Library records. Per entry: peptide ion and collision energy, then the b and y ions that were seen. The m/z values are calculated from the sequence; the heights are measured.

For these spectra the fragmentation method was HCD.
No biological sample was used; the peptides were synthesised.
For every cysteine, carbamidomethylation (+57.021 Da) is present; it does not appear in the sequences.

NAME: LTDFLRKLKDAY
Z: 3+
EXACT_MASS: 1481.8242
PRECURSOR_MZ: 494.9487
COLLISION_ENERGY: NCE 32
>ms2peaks
182.081(0.079) (y1)
215.139(0.064) (b2)
253.118(0.026) (y2)
330.166(0.007) (b3)
368.145(0.012) (y3)
447.264(0.008) (y7^2+)
496.240(0.059) (y4)
503.806(0.026) (y8^2+)
577.340(0.226) (y9^2+)
609.324(0.019) (y5)
634.854(0.528) (y10^2+)
651.382(0.012) (b11^2+)
685.377(1.000) (y11^2+)
737.419(0.018) (y6)
874.515(0.049) (b7)
893.520(0.016) (y7)
1006.604(0.013) (y8)
1153.673(0.009) (y9)
//

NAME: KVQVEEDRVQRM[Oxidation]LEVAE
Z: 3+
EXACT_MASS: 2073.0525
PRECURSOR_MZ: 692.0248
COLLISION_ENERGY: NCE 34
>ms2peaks
148.060(0.604) (y1)
219.098(0.580) (y2)
228.171(0.358) (b2)
318.166(0.068) (y3)
356.229(0.192) (b3)
455.298(0.062) (b4)
492.759(0.065) (b8^2+)
542.293(0.016) (b9^2+)
584.340(0.027) (b5)
606.323(0.090) (b10^2+)
623.832(0.264) (y10^2+)
681.346(0.243) (y11^2+)
684.373(0.032) (b11^2+)
713.383(0.041) (b6)
745.867(0.136) (y12^2+)
757.891(0.025) (b12^2+)
810.388(0.294) (y13^2+)
828.410(0.776) (b7)
859.923(0.464) (y14^2+)
863.429(0.023) (y7)
878.954(0.134) (b14^2+)
923.952(1.000) (y15^2+)
928.488(0.056) (b15^2+)
964.007(0.029) (b16^2+)
973.486(0.609) (y16^2+)
984.511(0.022) (b8)
1090.556(0.029) (y9)
//

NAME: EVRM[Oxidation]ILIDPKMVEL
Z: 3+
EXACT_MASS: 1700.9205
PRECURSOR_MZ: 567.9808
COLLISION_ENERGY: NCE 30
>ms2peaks
132.102(1.000) (y1)
229.118(0.182) (b2)
310.178(0.036) (y5^2+)
323.173(0.232) (b5^2+)
358.704(0.087) (y6^2+)
379.715(0.130) (b6^2+)
385.219(0.044) (b3)
493.771(0.047) (b8^2+)
532.255(0.140) (b4)
619.348(0.091) (y5)
645.339(0.790) (b5)
671.865(0.217) (b11^2+)
716.401(0.887) (y6)
721.399(0.138) (b12^2+)
758.423(0.527) (b6)
785.920(0.091) (b13^2+)
786.946(0.050) (y13^2+)
831.428(0.233) (y7)
871.507(0.279) (b7)
944.512(0.141) (y8)
986.534(0.576) (b8)
//